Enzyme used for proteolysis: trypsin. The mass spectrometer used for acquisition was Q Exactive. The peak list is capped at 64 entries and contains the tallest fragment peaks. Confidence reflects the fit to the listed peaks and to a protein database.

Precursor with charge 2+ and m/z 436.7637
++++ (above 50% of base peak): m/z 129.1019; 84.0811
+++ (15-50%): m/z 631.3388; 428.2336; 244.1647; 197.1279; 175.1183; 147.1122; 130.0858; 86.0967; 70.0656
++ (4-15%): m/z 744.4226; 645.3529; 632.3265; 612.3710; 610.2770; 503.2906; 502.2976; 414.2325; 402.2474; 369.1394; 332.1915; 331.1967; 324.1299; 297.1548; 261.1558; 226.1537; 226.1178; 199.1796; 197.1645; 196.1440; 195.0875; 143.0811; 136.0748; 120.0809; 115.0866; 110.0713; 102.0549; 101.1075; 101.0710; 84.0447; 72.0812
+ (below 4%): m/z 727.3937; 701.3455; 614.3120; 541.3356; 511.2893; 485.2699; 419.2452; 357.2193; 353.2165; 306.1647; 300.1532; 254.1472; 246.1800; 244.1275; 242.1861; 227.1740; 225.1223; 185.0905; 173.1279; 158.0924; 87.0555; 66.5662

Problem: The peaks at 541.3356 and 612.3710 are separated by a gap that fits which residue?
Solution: The separation is 71.0354, consistent with alanine (A) at residue mass 71.0371.

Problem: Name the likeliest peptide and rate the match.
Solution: KLEGLANK
How sure: high
Close rivals: none

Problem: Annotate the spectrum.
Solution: 147.11 [y1], 261.16 [y2], 332.19 [y3], 502.30 [y5], 631.34 [y6], 744.42 [y7], 242.19 [b2], 541.34 [b5], 612.37 [b6], 129.10 [y1-H2O], 130.09 [y1-NH3], 244.13 [y2-NH3], 485.27 [y5-NH3], 614.31 [y6-NH3], 727.39 [y7-NH3], 353.22 [b3-H2O], 101.11 [a1], 300.15 [int LEG], 84.04 [E-H2O immonium], 84.08 [K-NH3 immonium], 86.10 [L/I immonium], 87.06 [N immonium], 102.05 [E immonium]